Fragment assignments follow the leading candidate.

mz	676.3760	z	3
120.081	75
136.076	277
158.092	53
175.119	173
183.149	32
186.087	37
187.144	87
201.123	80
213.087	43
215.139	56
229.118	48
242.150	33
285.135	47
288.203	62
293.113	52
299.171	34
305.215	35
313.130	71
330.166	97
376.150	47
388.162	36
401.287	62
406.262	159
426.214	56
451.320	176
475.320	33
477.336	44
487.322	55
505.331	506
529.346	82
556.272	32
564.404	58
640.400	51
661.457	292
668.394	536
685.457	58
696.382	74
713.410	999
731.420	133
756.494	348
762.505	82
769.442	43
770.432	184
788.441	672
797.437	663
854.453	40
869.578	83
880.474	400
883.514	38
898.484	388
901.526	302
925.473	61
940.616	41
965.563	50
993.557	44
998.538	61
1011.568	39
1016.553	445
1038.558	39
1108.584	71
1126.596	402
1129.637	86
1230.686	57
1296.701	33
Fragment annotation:
y1	175.119
y2	288.203
y3	401.287
y4	529.346
y5	731.420
y6	788.441
y7	901.526
y8	1016.553
y9	1129.637
y10	1230.686
b1	406.262
b2	505.331
b3	668.394
b4	797.437
b5	898.484
b6	1011.568
b7	1126.596
b9	1296.701
y1-NH3	158.092
y8-H2O	998.538
b2-H2O	487.322
b5-H2O	880.474
b6-H2O	993.557
b7-H2O	1108.584
a2	477.336
a3	640.400
a4	769.442
internal TL-CO	187.144
internal LD-CO	201.123
internal TL	215.139
internal LD	229.118
internal QL	242.150
internal YE	293.113
internal TLD	330.166
internal GW(ox)Q	388.162
Y immonium	136.076
whole tag	305.215
Hits:
  (tmtpro)-TVYETLDIGW(ox)QLLR (highly likely)
Precursor mass error: +0.1 ppm
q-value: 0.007
Source protein: V-type proton ATPase subunit B, brain isoform (Atp6v1b2, P62815)
Residues whose order the peaks leave open: none

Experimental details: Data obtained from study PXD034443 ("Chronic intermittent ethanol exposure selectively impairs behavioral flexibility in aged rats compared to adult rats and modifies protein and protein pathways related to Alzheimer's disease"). The sample was prepared from Rattus norvegicus. Recorded for this sample: material: hippocampus; time: young adult (8 weeks old at start); tmt mix: ethanol gavage and water gavage rats; fraction: 10. Protease used: trypsin. Instrument = Q Exactive HF.